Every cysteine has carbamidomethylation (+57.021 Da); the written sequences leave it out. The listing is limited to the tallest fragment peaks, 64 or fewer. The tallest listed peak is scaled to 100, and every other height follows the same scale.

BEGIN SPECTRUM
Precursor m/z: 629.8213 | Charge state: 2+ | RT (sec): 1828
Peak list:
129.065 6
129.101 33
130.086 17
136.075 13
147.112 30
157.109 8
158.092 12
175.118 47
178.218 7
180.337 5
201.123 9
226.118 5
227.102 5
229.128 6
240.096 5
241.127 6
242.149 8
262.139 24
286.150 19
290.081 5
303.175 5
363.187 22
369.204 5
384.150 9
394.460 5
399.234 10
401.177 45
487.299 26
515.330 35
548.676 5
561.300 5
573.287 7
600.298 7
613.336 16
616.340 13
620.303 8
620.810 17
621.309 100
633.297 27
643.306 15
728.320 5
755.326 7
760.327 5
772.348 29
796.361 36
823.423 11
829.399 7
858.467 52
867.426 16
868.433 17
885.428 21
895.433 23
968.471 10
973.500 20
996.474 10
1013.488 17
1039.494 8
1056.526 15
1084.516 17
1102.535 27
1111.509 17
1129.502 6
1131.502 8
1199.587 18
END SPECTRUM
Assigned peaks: y1 +R 175.118; y4 +LQA 487.299; y5 +E 616.340; y7 +LE 858.467; y8 +D 973.500; y9 +E 1102.535; b2 +RE 286.150; b3 +D 401.177; b5 +LE 643.306; b6 +E 772.348; b7 +L 885.428; b8 +Q 1013.488; b9 +A 1084.516; y1-H2O 157.109; y1-NH3 158.092; y2-NH3 229.128; b3-NH3 384.150; b6-NH3 755.326; b7-H2O 867.426; a9 1056.526; parent-NH3++ 621.309; internal-LQ 242.149; b7-H2O isotope 868.433
What it could be:
1. REDLEELQAR | 0.99
PTMs: none
Theoretical neutral mass: 1257.6313 Da
Precursor neutral mass: 1257.628 Da
Termini: one end was not made by the enzyme
Residues whose order the peaks leave open: L4-E5

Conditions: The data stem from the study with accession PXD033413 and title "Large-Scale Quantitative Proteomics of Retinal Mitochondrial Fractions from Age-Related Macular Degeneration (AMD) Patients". The sample was sourced from Homo sapiens. The sample: material: retinal pigment epithelium, organelle-enriched fraction; clinical group: early AMD (Minnesota Grading System stage 2). The peptides result from digestion with trypsin. Run on Orbitrap Fusion Lumos.